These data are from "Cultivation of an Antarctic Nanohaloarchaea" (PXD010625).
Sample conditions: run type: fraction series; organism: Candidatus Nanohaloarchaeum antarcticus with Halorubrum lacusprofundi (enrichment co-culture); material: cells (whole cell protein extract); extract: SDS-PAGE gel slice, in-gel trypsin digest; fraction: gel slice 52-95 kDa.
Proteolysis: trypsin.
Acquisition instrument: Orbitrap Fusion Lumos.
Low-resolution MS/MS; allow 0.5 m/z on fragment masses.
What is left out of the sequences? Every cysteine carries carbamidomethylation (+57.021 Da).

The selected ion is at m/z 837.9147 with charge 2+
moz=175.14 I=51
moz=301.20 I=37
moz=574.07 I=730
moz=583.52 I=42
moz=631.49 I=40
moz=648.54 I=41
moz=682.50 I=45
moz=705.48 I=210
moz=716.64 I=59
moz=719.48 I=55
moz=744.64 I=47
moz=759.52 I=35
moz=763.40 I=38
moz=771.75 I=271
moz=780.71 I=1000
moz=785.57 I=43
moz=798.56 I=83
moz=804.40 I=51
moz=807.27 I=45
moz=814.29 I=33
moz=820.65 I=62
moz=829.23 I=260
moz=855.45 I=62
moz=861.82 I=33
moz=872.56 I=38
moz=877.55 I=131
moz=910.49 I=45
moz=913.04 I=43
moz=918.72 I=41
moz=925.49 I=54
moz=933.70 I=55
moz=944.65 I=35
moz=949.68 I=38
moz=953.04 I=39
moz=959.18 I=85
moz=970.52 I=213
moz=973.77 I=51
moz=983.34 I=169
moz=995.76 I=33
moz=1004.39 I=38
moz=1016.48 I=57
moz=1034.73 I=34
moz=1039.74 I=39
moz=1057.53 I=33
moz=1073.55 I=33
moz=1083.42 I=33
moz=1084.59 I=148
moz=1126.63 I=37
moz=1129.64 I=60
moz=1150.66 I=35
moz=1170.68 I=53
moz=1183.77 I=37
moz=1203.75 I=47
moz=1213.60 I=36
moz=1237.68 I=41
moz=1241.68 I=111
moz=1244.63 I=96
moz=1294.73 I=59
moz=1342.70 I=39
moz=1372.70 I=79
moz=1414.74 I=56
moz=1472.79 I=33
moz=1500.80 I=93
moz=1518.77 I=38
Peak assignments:
175.14	y1
705.48	y6
877.55	y8
574.07	y10(2+)
631.49	y11(2+)
716.64	y13(2+)
780.71	y14(2+)
301.20	b3
798.56	b7
855.45	b8
970.52	b9
1057.53	b10
1170.68	b11
1241.68	b12
1372.70	b13
1500.80	b14
1016.48	y9-17
1129.64	y10-17
1244.63	y11-17
1414.74	y13-17
771.75	y14-18(2+)
1472.79	a14
829.23	parent-18(2+)
Proposed sequence: DQGIDLRGDSLAMQR
ID confidence: 0.99
PTMs: none
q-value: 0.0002
Order taken from the database: L6-R7